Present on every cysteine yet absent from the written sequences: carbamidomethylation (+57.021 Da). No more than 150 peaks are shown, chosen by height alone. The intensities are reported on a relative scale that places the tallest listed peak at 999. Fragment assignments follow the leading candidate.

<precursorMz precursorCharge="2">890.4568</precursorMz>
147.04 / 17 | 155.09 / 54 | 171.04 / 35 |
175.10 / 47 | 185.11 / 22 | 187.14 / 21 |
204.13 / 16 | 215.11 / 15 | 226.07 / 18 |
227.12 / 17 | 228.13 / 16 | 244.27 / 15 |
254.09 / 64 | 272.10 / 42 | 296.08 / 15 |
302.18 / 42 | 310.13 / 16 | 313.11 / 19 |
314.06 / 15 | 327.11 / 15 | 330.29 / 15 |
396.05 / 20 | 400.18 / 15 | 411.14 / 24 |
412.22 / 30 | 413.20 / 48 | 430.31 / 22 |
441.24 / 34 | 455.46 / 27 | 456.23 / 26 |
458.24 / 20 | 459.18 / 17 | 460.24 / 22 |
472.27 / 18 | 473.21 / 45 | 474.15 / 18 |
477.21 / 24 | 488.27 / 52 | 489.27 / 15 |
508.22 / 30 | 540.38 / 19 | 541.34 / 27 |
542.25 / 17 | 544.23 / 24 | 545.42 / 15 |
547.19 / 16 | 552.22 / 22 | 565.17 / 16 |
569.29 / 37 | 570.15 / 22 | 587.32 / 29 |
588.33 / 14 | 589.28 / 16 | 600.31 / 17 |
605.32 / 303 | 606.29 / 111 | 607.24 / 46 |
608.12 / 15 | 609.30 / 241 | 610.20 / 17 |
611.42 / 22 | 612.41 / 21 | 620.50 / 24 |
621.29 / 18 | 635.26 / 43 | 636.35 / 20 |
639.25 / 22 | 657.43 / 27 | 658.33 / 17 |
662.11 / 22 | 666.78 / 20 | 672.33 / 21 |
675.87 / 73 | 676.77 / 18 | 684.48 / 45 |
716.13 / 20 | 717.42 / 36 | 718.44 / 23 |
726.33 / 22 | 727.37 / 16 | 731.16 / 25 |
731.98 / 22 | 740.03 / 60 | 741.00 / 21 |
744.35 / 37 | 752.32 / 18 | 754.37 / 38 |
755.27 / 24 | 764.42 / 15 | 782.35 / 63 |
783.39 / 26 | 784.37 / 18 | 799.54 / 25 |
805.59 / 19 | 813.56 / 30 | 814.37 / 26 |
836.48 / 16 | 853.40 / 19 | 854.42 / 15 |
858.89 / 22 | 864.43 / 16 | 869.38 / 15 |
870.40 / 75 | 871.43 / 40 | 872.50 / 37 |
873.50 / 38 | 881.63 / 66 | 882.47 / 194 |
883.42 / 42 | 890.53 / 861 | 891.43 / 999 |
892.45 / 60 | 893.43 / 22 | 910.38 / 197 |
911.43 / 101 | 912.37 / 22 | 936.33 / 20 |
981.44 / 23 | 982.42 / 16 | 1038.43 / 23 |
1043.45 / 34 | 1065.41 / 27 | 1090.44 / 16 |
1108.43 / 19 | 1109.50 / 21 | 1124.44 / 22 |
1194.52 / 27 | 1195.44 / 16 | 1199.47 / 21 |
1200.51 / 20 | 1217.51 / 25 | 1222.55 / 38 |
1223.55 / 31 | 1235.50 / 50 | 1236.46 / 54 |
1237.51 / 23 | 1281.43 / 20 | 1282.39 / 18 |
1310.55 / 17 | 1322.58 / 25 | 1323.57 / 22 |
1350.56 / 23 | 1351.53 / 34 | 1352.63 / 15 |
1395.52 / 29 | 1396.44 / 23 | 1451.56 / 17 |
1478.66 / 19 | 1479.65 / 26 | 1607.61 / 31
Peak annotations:
m/z 155.09: y1
m/z 226.07: a2
m/z 254.09: b2
m/z 302.18: y2
m/z 412.22: y3-H2O
m/z 413.20: y3-NH3
m/z 430.31: y3
m/z 460.24: a4
m/z 488.27: b4
m/z 489.27: b4 isotope
m/z 635.26: b5
m/z 636.35: b5 isotope
m/z 672.33: y5
m/z 675.87: b11 2+
m/z 740.03: b12 2+
m/z 754.37: a6
m/z 764.42: b6-H2O
m/z 782.35: b6
m/z 783.39: b6 isotope
m/z 813.56: b13 2+
m/z 853.40: y7-NH3
m/z 870.40: y7
m/z 871.43: y7 isotope
m/z 881.63: prec-H2O 2+
m/z 910.38: b7
m/z 911.43: b7 isotope
m/z 981.44: y8-NH3
m/z 982.42: y8-NH3 isotope
m/z 1090.44: b9-H2O
m/z 1108.43: b9
m/z 1194.52: a10
m/z 1222.55: b10
m/z 1223.55: b10 isotope
m/z 1322.58: a11
m/z 1350.56: b11
m/z 1478.66: b12
Peptide call: R[+10.0083]SPHFFQPTNQQFK[+8.0142]
Posterior probability: 99%
Precursor mass error: +1.1 ppm | Share of listed intensity explained: 22% | Bond coverage: 10 of 13 | Protein match: THO complex subunit 1 (THOC1, Q96FV9) | Measured neutral mass: 1778.899 Da

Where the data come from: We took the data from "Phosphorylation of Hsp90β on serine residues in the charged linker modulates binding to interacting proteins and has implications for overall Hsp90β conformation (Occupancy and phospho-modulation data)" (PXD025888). The sample was sourced from Homo sapiens. Instrument used: Orbitrap Fusion. Low-resolution MS/MS; allow 0.5 m/z on fragment masses.